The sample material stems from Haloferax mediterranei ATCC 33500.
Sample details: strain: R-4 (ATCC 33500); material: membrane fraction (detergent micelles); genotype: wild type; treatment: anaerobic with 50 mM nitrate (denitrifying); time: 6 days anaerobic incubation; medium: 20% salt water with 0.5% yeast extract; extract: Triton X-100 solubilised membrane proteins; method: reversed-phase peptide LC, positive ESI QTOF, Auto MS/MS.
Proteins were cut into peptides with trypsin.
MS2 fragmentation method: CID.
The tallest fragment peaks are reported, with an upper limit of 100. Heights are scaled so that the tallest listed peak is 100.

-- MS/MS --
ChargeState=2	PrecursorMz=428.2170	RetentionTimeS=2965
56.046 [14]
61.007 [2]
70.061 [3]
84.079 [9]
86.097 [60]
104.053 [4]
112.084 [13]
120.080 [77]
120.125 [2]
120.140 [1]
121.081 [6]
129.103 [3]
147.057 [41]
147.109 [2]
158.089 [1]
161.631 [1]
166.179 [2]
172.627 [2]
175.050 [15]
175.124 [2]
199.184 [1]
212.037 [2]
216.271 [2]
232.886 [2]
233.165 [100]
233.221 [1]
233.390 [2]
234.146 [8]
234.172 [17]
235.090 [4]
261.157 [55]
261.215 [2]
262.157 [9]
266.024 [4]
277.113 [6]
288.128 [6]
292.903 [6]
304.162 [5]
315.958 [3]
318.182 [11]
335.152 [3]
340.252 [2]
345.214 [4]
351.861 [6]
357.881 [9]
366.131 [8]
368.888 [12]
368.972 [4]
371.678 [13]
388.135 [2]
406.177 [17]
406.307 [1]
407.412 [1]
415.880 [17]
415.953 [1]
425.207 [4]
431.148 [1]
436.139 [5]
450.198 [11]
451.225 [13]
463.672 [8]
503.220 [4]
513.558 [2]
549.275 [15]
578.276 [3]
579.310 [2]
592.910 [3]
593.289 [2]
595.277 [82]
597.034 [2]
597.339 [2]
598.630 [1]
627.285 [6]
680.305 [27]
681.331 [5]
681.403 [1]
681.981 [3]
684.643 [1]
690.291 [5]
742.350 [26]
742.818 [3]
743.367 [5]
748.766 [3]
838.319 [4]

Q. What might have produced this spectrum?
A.
1) LFGSFER	0.90

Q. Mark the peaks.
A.
imm. L/I	86.097
imm. F	120.080
a2	233.165
b2	261.157
y2	304.162
b3	318.182
y6^2	371.678
y3	451.225
y5	595.277
b6	681.331
y6	742.350

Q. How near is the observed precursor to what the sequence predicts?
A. Against the calculated m/z of 428.2216, the error is -10.7 ppm.

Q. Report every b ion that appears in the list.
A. b2, b3 and b6.

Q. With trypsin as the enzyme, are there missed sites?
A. None present.